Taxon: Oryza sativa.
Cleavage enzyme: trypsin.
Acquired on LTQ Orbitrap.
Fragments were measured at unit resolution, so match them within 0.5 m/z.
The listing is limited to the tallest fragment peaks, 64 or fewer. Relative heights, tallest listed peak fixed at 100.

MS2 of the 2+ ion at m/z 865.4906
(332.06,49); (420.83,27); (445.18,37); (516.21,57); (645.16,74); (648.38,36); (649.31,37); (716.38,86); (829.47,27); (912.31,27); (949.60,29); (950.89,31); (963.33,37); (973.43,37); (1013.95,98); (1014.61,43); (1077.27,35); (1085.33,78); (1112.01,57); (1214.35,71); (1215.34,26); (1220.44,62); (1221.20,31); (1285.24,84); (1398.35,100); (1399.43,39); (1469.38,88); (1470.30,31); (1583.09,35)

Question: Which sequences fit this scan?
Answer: ALVLLEDFLAEALANK
Confidence: 0.99
Other candidates: none close

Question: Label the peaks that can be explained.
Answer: 332.06 (y3) | 445.18 (y4) | 516.21 (y5) | 645.16 (y6) | 716.38 (y7) | 829.47 (y8) | 1220.44 (y11) | 1014.61 (b9) | 1085.33 (b10) | 1214.35 (b11) | 1215.34 (b11 isotope)

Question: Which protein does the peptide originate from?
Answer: Eukaryotic translation initiation factor 3 subunit C (P0474G09.113, Q0D8V5), residues 123 to 138 (shared; other genes: 3).

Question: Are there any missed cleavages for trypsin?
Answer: None present.

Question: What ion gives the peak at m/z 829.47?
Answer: It is y8 at m/z 829.47: the last 8 residues (LAEALANK), charge 1+.

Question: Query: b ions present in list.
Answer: b9, b10 and b11.